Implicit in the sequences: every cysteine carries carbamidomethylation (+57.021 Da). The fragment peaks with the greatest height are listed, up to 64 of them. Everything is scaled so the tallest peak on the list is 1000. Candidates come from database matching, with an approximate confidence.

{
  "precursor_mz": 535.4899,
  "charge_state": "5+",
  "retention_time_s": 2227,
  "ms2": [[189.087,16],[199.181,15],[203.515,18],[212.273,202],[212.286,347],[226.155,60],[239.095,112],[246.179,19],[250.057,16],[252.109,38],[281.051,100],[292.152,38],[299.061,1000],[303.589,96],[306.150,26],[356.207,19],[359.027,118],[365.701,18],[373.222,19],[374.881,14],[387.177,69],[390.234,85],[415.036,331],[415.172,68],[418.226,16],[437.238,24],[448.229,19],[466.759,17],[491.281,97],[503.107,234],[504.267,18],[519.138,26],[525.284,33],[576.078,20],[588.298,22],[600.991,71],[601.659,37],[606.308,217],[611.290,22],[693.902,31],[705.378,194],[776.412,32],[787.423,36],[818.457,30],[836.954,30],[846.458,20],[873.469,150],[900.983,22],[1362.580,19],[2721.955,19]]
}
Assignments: y2 246.179, y4 390.234, y5 491.281, y6 606.308, y7 705.378, y8 776.412, y9 873.469, y9++ 437.238, y23+++ 818.457, b4 415.172, b6 611.290, b6++ 306.150, b14++ 787.423, b14+++ 525.284, b15++ 836.954, b16++ 900.983, b16+++ 600.991, y6-H2O 588.298, a4 387.177, internal-GGH 252.109, internal-PKF 373.222
Sequences that fit:
- YGGHPVPKFPTRVHVQPAVDTSGVK	near certain, 99%
Formula: C122H189N35O33
Protein match: Filamin-C (FLNC, Q14315)
Residues whose order the peaks leave open: Y1-G2, G3-H4, P5-V6, P7-H14, S22-G23, V24-K25

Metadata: Material from Homo sapiens was analysed. Conditions of this sample: strain: primary adipose-derived stem cells; medium: StemPro E8 serum- and albumin-free medium; time: 24 h preconditioning; method: nanoUPLC C18 reversed phase, Q Exactive Plus, positive mode, label-free. Enzyme: trypsin. Tandem mass spectra were obtained by HCD.